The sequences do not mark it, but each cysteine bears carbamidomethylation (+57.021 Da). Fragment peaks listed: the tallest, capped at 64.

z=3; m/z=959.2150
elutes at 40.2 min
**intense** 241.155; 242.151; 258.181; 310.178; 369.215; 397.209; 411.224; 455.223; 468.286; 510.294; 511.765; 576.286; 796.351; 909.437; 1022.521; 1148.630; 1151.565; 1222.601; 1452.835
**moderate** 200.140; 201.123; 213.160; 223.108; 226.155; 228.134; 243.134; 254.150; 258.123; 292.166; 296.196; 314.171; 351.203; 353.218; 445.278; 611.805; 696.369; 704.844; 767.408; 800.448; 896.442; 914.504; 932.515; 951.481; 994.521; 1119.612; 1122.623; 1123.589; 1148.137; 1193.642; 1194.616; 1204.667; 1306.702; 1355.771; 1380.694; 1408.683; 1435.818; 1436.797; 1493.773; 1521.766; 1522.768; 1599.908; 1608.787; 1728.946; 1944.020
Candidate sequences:
- (+27.99)-VIQVIGPVVDVEFPPGRLPNIYNALK (35%)
Observed mass: 2874.623 Da
Fragment annotation: {"213.160": "a2", "241.155": "b2", "254.150": "int GPV", "296.196": "int PVV", "314.171": "int VVD", "351.203": "b3-H2O", "353.218": "int GPVV", "369.215": "b3", "411.224": "int PVVD", "445.278": "y4", "468.286": "b4", "510.294": "int PVVDV", "800.448": "y14 2+", "914.504": "y16 2+", "932.515": "y8", "1119.612": "y20 2+", "1148.137": "y21 2+", "1148.630": "y21 2+ 13C", "1204.667": "y22 2+", "1355.771": "y12", "1435.818": "y13-NH3", "1452.835": "y13", "1599.908": "y14", "1728.946": "y15"}

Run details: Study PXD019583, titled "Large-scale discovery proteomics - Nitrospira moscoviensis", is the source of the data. The material is from Nitrospira moscoviensis. Recorded for this sample: strain: M-1; genome: NZ_CP011801.1; material: cells; medium: NOB mineral salts medium with nitrite; setting: membrane bioreactor, steady state; extract: membrane protein fraction (DDM solubilised). Digest: trypsin. Mass spectrometer used: Q Exactive.